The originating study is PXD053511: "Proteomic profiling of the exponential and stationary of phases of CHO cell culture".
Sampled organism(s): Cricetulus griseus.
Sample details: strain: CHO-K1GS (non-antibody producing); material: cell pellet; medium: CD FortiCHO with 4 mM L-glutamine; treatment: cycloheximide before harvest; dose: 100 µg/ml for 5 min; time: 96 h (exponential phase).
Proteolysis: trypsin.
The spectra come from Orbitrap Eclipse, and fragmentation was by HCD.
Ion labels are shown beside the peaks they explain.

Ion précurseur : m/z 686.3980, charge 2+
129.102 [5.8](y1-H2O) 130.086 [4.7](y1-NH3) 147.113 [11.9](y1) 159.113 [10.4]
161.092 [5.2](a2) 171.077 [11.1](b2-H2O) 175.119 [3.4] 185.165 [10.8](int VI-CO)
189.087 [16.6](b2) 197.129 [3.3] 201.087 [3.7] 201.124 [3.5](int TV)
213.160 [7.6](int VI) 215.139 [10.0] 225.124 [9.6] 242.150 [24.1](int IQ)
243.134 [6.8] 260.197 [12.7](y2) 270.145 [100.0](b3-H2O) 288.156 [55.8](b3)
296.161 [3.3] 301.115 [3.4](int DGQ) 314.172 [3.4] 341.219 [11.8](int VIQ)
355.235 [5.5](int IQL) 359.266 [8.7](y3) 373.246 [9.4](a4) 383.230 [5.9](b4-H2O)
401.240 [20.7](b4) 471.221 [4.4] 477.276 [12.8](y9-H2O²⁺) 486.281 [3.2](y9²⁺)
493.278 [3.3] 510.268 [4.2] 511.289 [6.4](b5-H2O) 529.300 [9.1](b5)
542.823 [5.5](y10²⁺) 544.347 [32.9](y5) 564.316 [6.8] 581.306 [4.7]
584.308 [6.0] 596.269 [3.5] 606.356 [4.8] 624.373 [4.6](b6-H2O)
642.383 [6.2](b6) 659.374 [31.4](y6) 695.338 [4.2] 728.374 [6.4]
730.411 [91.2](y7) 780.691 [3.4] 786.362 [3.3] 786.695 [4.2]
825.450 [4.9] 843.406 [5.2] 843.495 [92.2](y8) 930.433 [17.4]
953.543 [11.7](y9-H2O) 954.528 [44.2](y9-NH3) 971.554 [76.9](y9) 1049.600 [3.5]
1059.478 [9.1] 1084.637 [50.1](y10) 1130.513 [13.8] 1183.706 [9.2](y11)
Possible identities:
#1 STVIQLADGQVLK (very high)
Modified residues: none
Formula: C60H106N16O20
Calculated mass: 1370.7769 Da
Precursor mass error: +3.3 ppm
Matched intensity: 83%
Bond coverage: 10 of 12
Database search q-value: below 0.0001
Protein match: Elongator complex protein 1 (Elp1, G3H9F5)
Order taken from the database: S1-T2, G9-Q10